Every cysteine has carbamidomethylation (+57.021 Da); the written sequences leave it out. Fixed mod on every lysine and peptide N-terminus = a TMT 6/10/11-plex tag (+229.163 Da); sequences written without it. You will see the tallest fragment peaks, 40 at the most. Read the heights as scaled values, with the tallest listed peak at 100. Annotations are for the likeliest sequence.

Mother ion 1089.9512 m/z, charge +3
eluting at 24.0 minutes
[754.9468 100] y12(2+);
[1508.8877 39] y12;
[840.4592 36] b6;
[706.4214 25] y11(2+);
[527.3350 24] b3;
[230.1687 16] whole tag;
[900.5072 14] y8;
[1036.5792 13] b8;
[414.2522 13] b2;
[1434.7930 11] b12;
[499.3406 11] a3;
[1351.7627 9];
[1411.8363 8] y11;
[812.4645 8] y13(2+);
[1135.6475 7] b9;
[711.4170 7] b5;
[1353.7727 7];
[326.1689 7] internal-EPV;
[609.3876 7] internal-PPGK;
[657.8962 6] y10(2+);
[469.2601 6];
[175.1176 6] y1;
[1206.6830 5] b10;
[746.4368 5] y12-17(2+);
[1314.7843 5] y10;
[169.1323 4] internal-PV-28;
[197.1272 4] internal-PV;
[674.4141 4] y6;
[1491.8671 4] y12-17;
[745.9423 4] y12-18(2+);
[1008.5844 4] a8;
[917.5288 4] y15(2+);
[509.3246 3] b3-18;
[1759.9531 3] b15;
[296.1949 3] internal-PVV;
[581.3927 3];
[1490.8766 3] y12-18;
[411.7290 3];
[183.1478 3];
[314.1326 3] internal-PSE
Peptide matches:
1. PSLPSEPVVALDPIDPPGKPEVISVTR (confident)
Mods: only the fixed ones
Theoretical neutral mass: 3266.8532 Da
Bonds covered: 15 of 26
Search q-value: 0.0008
Residues whose order the peaks leave open: P1-S2, P4-S5, P7-V8, L11-D12, P13-I14, G18-K19, P20-E21, V22-T26

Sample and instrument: Digested with trypsin. Acquired with HCD fragmentation.